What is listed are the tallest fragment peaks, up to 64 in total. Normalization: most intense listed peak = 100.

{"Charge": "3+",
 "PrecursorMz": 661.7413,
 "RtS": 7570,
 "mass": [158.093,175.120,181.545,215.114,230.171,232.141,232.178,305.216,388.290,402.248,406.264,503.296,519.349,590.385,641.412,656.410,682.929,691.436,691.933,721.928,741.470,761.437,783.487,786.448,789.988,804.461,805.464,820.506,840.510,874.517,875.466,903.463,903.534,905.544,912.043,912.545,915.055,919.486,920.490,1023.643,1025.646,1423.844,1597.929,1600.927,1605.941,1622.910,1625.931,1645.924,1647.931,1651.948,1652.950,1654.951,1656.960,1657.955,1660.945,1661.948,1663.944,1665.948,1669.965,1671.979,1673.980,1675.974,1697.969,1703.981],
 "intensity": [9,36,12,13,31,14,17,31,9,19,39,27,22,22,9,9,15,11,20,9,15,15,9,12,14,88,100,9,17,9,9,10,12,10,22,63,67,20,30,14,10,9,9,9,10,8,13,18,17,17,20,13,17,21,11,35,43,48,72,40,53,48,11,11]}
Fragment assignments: y8 804.461, b1 406.264, y1 175.120, tag ion 305.216, y5 503.296, b2 519.349, b5^2+ 590.385, y9 919.486, y4 402.248, y2 232.141, y2-NH3 215.114, y8-H2O 786.448, b7^2+ 691.436, y1-NH3 158.093
Matches:
1) (+304.21)-TLLK(+304.21)DTTVTGLGR, very high, 99%
Modifications: a TMTpro tag on the N-terminus and a TMTpro tag on K4 | Calculated mass: 1982.2021 Da | Matched intensity: 25% | Taxon: Mus musculus | Order taken from the database: L3-K4, G10-L11

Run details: This one is from Mus musculus. Experimental condition: strain: Ts65Dn x B6C3F1 offspring; material: cerebral cortex synaptic fraction; extract: Triton-insoluble synaptic fraction. Digestion of the proteins employed trypsin. Mass spectrometer used: Orbitrap Fusion.